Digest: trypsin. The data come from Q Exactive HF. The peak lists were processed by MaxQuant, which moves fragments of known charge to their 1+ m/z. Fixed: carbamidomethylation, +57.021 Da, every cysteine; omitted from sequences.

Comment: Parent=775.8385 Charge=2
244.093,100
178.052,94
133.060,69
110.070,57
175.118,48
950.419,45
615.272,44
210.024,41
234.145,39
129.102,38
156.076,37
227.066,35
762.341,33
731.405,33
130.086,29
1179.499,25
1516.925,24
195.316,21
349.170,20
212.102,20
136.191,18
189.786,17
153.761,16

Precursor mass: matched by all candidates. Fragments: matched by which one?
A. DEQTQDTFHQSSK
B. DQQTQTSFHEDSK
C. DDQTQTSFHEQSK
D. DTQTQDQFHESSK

B, i.e. DQQTQTSFHEDSK. Matched b and y ions: 1 for A, 6 for B, 1 for C and 1 for D.

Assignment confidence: very high
Identified fragments:
  234.15 y2
  349.17 y3
  615.27 y5
  762.34 y6
  950.42 y8
  244.09 b2
  129.10 y1-18
  130.09 y1-17
  227.07 b2-17
  110.07 imm(H)